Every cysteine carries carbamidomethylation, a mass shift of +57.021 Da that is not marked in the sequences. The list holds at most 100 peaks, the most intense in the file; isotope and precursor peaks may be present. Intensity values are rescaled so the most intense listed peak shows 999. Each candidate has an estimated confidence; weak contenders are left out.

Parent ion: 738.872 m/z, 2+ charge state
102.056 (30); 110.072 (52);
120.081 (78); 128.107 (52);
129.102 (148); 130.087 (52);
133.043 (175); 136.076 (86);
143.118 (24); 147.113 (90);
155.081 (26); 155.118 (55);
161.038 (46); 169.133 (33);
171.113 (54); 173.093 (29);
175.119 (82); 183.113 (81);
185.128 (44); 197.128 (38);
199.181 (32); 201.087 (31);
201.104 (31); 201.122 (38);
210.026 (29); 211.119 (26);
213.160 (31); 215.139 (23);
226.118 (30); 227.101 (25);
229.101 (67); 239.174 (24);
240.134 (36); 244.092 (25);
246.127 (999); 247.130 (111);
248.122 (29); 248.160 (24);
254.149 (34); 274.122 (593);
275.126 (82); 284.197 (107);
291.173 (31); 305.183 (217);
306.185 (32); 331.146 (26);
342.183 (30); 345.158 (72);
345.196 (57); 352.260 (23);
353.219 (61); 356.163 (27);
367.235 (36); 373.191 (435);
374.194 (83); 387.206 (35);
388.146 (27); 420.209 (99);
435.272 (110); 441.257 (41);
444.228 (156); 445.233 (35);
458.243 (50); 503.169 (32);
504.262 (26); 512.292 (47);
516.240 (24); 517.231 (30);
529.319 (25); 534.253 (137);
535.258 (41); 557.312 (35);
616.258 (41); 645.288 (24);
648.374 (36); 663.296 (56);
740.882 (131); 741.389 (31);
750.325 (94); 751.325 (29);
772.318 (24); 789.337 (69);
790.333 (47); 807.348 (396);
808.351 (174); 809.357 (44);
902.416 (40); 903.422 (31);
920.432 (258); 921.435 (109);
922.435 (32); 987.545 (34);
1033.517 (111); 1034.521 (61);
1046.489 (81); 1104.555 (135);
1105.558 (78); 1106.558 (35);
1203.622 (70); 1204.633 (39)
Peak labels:
246.13 a2
274.12 b2
373.19 b3
807.35 y8
920.43 y9
305.18 y3
133.04 a1
808.35 y8 13C
444.23 b4
129.10 y1-H2O
534.25 y5
1104.56 y11
1033.52 y10
247.13 a2 13C
921.44 y9 13C
284.20 internal-LVA
420.21 y4
750.33 y7
147.11 y1
374.19 b3 13C
275.13 b2 13C
1105.56 y11 13C
1203.62 y12
789.34 y8-H2O
1034.52 y10 13C
345.20 a3
663.30 y6
171.11 internal-VA
130.09 y1-NH3
809.36 y8 13C2
185.13 internal-AL
535.26 y5 13C
902.42 y9-H2O
1204.63 y12 13C
1106.56 y11 13C2
557.31 b5
445.23 b4 13C
306.19 y3 13C
922.44 y9 13C2
903.42 y9-H2O 13C
213.16 internal-LV
102.06 imm. E
517.23 y5-NH3
751.33 y7 13C
388.15 internal-GSEN
244.09 internal-EN
529.32 a5
143.12 internal-VA-CO
516.24 y5-H2O
645.29 y6-H2O
248.16 y2
Assignment: CLVALLGSENDGTK, probability 99%
PTMs: only the fixed ones; Bond coverage: 12 of 13; Source protein: Armadillo repeat-containing protein 3 (ARMC3, Q5W041); Protein positions: 320-333; Taxon: Homo sapiens; Measured neutral mass: 1475.729 Da

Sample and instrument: The material is from Homo sapiens. Experimental condition: material: ejaculated spermatozoa. The enzyme used for digestion was trypsin. Which fragmentation method? HCD.